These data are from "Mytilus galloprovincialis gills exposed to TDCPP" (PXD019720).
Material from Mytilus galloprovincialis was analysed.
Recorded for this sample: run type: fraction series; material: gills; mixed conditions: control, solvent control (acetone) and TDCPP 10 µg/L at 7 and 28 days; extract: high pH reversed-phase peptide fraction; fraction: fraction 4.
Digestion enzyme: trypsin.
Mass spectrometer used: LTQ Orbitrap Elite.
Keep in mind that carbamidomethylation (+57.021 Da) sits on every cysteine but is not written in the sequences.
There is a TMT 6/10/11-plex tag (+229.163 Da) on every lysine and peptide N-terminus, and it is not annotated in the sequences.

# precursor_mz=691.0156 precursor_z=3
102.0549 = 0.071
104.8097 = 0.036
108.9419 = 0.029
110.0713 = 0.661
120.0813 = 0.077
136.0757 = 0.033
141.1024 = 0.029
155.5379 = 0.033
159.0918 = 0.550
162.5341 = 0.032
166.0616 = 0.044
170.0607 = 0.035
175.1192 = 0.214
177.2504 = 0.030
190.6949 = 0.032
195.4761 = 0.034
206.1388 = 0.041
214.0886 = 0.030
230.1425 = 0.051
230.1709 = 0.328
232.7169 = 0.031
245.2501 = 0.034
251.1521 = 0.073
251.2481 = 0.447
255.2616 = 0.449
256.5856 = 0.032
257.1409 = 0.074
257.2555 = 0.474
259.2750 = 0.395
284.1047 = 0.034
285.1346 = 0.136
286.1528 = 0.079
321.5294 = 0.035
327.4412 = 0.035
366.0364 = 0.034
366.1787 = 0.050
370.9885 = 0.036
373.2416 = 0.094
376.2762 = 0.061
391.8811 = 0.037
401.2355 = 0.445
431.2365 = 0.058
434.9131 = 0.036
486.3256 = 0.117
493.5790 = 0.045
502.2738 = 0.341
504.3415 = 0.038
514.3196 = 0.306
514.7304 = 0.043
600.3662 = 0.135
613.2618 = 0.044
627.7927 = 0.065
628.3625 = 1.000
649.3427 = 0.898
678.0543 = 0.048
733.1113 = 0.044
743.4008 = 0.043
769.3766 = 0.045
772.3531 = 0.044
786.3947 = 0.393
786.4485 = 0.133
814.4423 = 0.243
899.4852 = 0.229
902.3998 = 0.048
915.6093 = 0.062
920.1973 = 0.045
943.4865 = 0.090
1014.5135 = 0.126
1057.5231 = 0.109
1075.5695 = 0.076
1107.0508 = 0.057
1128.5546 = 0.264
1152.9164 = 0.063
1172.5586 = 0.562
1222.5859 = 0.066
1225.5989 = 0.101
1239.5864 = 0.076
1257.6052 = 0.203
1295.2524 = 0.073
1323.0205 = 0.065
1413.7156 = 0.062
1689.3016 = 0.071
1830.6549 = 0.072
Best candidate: GNINWENDLHFAQQR [99%]
Mods: only the fixed ones
Molecular formula: C88[13C]4H136N27[15N]O27
Precursor mass error: +0.7 ppm
Share of listed intensity explained: 68%
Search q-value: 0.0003
Species: Mytilus galloprovincialis
Measured neutral mass: 2070.025 Da
Stretches of unproven order: G1-N2
Peaks accounted for:
- immonium E, 102.0549
- immonium H, 110.0713
- immonium F, 120.0813
- immonium W, 159.0918
- y1, 175.1192
- intact tag, 230.1709
- internal-LH, 251.1521
- internal-HF-CO, 257.1409
- internal-HF, 285.1346
- y2-NH3, 286.1528
- internal-DLH, 366.1787
- a2, 373.2416
- b2, 401.2355
- y3, 431.2365
- a3, 486.3256
- y4, 502.2738
- b3, 514.3196
- a4, 600.3662
- b4, 628.3625
- y5, 649.3427
- y6-NH3, 769.3766
- y6, 786.3947
- a5, 786.4485
- b5, 814.4423
- y7, 899.4852
- b6, 943.4865
- y8, 1014.5135
- b7, 1057.5231
- y9, 1128.5546
- b8, 1172.5586
- y10-H2O, 1239.5864
- y10, 1257.6052